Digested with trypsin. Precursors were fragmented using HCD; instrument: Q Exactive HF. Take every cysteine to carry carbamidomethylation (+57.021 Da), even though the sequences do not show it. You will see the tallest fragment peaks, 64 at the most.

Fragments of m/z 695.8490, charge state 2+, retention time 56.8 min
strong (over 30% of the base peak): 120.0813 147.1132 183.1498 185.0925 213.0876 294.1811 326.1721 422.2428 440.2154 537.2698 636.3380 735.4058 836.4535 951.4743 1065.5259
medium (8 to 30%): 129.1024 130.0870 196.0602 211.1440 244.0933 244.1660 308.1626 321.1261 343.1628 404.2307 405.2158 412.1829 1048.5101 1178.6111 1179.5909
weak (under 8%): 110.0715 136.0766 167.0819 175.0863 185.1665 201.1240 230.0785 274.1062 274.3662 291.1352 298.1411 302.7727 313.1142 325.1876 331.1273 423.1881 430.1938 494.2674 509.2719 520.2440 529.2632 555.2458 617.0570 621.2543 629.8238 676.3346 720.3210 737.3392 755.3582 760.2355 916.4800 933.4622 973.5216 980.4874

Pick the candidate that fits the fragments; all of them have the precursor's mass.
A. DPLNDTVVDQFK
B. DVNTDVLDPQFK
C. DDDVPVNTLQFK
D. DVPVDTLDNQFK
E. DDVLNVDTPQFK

A, namely DPLNDTVVDQFK.

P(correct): 99%
Marked peaks:
y1 +K	147.11
y2 +F	294.18
y3 +Q	422.24
y4 +D	537.27
y5 +V	636.34
y6 +V	735.41
y7 +T	836.45
y8 +D	951.47
y9 +N	1065.53
y10 +L	1178.61
b2 +DP	213.09
b3 +L	326.17
b4 +N	440.22
b5 +D	555.25
b7 +TV	755.36
y1-H2O	129.10
y1-NH3	130.09
y3-H2O	404.23
y3-NH3	405.22
y4-NH3	520.24
y8-H2O	933.46
y11-NH3^2+	629.82
b3-H2O	308.16
b4-NH3	423.19
a2	185.09
internal-PL-CO	183.15
internal-TV	201.12
internal-PL	211.14
internal-ND	230.08
internal-DQ	244.09
internal-NDT-H2O	313.11
internal-PLN	325.19
internal-NDT	331.13
internal-LND	343.16
internal-NDTV	430.19
immonium F	120.08